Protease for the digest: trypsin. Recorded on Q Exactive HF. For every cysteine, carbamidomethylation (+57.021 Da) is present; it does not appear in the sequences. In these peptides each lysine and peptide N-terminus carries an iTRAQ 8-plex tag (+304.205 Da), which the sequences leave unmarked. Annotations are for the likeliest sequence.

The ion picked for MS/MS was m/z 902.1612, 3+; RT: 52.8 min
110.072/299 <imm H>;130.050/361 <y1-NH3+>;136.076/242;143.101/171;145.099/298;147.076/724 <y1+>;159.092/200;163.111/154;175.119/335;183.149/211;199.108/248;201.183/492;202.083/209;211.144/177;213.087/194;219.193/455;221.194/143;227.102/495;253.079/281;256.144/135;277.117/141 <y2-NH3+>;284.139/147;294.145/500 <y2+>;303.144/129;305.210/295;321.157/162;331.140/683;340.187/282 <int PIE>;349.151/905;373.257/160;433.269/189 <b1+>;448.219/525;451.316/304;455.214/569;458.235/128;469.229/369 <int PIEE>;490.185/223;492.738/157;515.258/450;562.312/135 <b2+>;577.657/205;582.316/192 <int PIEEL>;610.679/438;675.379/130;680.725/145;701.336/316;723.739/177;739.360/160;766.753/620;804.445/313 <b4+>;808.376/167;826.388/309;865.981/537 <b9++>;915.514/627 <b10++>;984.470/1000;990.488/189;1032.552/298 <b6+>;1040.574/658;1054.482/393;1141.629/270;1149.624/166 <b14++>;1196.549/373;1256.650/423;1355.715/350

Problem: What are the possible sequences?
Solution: QELELDEHKVPIEELFQ 99%

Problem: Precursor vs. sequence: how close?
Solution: Taking 902.1600 as the calculated m/z, the error equals +1.4 ppm.